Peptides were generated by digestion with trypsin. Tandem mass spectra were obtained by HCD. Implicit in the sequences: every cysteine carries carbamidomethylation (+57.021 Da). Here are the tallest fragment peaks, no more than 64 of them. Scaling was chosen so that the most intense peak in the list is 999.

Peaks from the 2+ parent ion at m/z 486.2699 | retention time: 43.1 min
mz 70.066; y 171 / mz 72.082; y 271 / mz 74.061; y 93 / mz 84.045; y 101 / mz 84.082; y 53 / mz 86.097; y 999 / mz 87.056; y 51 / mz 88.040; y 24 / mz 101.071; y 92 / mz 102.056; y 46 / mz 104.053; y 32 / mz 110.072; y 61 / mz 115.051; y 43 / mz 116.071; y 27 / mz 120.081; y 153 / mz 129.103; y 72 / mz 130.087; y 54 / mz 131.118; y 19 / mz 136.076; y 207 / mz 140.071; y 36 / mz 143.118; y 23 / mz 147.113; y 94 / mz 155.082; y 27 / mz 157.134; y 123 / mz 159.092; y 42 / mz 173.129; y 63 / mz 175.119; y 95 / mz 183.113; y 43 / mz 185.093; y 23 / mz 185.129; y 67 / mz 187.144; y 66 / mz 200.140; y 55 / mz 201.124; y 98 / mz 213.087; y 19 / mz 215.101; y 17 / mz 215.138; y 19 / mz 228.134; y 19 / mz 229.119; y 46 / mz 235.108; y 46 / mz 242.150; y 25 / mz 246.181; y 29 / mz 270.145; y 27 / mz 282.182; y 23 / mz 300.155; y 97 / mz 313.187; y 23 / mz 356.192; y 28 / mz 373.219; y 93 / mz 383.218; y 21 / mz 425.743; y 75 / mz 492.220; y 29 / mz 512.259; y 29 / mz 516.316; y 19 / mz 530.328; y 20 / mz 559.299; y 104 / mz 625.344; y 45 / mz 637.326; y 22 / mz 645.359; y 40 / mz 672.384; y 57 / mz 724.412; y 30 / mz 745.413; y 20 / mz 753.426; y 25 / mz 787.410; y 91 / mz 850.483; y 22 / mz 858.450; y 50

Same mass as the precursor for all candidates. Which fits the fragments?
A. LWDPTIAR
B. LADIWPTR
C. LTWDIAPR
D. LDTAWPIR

B fits best.

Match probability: 0.99
Assigned peaks:
175.119	y1
373.219	y3
559.299	y4
672.384	y5
787.410	y6
858.450	y7
185.129	b2
300.155	b3
356.192	y3-NH3
157.134	a2
201.124	internal DI-CO
229.119	internal DI
70.066	Imm-P
74.061	Imm-T
86.097	Imm-L/I
88.040	Imm-D
159.092	Imm-W